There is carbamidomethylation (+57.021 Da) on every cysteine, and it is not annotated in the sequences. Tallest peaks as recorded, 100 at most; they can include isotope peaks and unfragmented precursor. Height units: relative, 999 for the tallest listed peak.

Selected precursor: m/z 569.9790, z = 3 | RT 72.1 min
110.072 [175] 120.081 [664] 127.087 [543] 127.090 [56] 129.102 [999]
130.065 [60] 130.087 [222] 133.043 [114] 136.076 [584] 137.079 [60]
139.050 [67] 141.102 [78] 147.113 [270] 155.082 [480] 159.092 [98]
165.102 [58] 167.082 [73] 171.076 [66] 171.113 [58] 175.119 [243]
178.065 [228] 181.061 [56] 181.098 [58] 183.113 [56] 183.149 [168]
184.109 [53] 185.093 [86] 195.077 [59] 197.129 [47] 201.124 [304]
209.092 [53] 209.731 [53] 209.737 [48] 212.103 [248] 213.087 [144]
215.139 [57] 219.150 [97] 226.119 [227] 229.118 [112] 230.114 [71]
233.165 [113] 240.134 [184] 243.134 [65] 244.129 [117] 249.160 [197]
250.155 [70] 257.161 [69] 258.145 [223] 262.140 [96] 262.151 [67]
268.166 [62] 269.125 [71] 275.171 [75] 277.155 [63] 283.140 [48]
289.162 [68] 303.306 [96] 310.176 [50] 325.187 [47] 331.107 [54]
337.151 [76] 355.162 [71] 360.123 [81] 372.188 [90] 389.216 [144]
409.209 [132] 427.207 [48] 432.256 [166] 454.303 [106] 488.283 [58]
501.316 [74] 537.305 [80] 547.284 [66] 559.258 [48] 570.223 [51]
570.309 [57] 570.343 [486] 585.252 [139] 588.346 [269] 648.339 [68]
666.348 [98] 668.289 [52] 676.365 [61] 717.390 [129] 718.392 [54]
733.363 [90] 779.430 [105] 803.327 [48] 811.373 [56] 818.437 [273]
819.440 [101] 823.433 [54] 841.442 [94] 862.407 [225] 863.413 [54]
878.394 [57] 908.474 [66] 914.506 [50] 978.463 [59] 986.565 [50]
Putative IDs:
1. GPLGPNWKQELVNQK	very high
Modifications: none | Molecular formula: C77H122N22O22 | Theoretical neutral mass: 1706.9104 Da | Mass error: +2.8 ppm | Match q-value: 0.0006 | Protein: Phosphatidylinositol transfer protein alpha isoform (Pitpna, P53810) | Location: 172-186 | Taxon: Mus musculus
Labelled peaks:
ion	m/z
y1-H2O+	129.10
a2+	127.09
b2+	155.08
y1+	147.11
y2-NH3+	258.15
y1-NH3+	130.09
y3+	389.22
immonium W	159.09
y7-NH3+	841.44
y3-NH3+	372.19
y2+	275.17
internal-GPN	269.13
b3-H2O+	250.16
y2-H2O+	257.16
b3+	268.17
y4+	488.28
y8+	986.57
b4+	325.19
Likely interfering peptide: CCTESLVNR, 2+, precursor 569.75. Ions: y1+ 175.12, y2+ 289.16, y4+ 501.32, y5+ 588.35, y6+ 717.39, y7+ 818.44, y8+ 978.46

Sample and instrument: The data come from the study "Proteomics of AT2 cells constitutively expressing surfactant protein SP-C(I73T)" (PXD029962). Organism of origin: Mus musculus. The sample: strain: C57BL/6J; material: isolated lung alveolar type 2 cells; genotype: wild type (WT/CreERT). Enzyme: trypsin. Fragmentation by HCD; spectra measured on Q Exactive HF.